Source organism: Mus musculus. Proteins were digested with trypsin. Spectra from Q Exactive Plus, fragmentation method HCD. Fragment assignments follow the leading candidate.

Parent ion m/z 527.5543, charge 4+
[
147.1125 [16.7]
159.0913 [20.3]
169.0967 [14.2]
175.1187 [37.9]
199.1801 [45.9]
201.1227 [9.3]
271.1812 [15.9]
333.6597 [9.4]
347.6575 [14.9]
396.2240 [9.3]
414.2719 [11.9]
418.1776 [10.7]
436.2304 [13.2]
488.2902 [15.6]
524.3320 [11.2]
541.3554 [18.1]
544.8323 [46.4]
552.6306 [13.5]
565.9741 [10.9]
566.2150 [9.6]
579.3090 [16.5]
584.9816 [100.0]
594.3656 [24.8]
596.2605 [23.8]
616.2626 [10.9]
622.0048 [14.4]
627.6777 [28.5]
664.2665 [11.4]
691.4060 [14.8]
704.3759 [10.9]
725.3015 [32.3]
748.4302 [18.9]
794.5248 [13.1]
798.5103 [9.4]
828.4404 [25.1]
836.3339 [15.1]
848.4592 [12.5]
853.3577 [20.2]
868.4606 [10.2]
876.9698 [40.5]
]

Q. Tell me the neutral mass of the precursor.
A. 2106.188 Da, from (m/z − 1.00728) × 4.

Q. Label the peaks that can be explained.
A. 175.12 y1 +R, 541.36 y4 +PIR, 271.18 y4^2+, 488.29 y8^2+, 544.83 y9^2+ +L, 594.37 y10^2+ +V, 691.41 y11^2+ +H[+57.0215], 748.43 y12^2+ +N, 828.44 y13^2+ +C[+57.0215], 552.63 y13^3+, 876.97 y14^2+ +P, 584.98 y14^3+, 627.68 y15^3+ +K, 524.33 y4-NH3, 868.46 y14-NH3^2+, 199.18 a2, 201.12 internal LS, 566.22 internal PC[+57.0215]NH[+57.0215]

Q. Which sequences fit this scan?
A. IIKPC[+57.0215]NH[+57.0215]VLSLSFPIRR (highly likely, 90%)

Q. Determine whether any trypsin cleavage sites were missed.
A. Missed sites: 1, after R16.

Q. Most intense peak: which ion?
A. You are looking at y14^3+ at m/z 584.9816, which corresponds to the last 14 residues (PCNHVLSLSFPIRR), charge 3+.

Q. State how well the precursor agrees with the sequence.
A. Theory gives m/z 527.5544; the error is then -0.2 ppm.